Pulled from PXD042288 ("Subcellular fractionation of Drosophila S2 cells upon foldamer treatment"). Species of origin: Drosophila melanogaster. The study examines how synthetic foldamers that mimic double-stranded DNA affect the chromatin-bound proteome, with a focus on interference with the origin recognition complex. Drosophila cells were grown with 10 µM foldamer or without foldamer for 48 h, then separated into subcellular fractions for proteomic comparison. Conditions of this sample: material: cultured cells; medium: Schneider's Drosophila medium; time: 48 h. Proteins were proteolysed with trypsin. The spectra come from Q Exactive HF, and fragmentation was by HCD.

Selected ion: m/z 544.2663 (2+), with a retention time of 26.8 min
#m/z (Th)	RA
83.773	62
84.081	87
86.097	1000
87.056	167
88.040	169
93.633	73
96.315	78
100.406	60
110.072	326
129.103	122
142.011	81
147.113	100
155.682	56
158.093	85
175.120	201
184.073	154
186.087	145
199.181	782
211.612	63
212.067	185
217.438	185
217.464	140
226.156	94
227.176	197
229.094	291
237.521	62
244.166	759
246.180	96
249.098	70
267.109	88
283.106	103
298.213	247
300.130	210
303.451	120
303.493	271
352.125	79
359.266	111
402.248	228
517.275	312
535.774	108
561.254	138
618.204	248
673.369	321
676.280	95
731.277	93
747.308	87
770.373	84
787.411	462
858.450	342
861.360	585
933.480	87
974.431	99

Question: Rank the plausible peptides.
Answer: IINADSDDPK 99%

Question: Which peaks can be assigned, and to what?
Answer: [(147.113, "y1"), (244.166, "y2"), (561.254, "y5"), (676.280, "y6"), (861.360, "y8"), (227.176, "b2"), (129.103, "y1-18"), (226.156, "y2-18"), (199.181, "a2"), (84.081, "Imm-K-17"), (86.097, "Imm-L/I"), (87.056, "Imm-N"), (88.040, "Imm-D")]